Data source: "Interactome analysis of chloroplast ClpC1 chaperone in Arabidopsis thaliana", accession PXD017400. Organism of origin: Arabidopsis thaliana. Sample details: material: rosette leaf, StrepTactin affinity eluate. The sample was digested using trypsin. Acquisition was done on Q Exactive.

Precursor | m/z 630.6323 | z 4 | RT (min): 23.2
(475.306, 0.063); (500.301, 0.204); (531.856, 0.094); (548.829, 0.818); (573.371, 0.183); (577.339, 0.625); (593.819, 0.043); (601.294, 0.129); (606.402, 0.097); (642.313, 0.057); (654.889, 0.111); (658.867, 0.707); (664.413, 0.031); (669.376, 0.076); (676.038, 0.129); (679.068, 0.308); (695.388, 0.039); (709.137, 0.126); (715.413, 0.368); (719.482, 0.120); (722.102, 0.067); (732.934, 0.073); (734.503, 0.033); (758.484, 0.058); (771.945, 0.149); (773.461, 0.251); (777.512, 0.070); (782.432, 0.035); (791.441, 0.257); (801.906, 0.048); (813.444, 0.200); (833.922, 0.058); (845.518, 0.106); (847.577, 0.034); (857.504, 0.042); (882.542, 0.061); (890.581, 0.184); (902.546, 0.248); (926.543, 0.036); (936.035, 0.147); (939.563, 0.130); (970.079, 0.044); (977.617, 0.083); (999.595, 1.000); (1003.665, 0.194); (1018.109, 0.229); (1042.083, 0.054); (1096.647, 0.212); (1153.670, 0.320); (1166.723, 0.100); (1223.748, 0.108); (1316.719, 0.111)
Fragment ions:
| m/z | ion |
|---|---|
| 573.371 | y5 |
| 758.484 | y7 |
| 845.518 | y8 |
| 902.546 | y9 |
| 999.595 | y10 |
| 500.301 | y10++ |
| 1096.647 | y11 |
| 548.829 | y11++ |
| 1153.670 | y12 |
| 577.339 | y12++ |
| 1316.719 | y13 |
| 658.867 | y13++ |
| 715.413 | y14++ |
| 771.945 | y15++ |
| 1018.109 | y20++ |
| 679.068 | y20+++ |
| 977.617 | b10 |
Peptide matches: {"SIGVKPPKGILLYGPPGSGKTLIAR": "strong, 90%"}
Theoretical neutral mass: 2518.4999 Da; Precursor error: +0.1 ppm; Explained intensity: 63%; Bond coverage: 11 of 24; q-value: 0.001; Neutral mass: 2518.500 Da; Residues whose order the peaks leave open: S1-K5, P6-I10, G19-K20, T21-R25